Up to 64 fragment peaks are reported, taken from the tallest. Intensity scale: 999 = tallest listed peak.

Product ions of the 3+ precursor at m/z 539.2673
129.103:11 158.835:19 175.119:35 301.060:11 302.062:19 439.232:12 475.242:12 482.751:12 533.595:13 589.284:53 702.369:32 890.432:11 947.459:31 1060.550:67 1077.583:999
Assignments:
- y1, 175.119
- y3, 475.242
- y4, 589.284
- y5, 702.369
- y7, 890.432
- y8, 947.459
- precursor-NH3^3, 533.595
Best hit: QRQQQGGMINWNR [0.90]
Theoretical neutral mass: 1614.7797 Da; Backbone bonds with an ion: 6 of 12; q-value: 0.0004; Protein: Ubiquitin-associated domain-containing protein 2 (UBAC2, Q8NBM4); Neutral mass: 1614.780 Da

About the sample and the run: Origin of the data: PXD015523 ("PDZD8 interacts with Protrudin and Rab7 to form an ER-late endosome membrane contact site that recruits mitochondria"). Organism(s): Homo sapiens. Sample details: strain: HCT116; material: cells; treatment: DSP crosslinking; extract: immunoprecipitation, on-bead tryptic digest. Enzymatic digestion was performed using trypsin. The instrument was Q Exactive Plus. Fragment peaks have been charge-reduced to 1+ wherever their charge could be determined.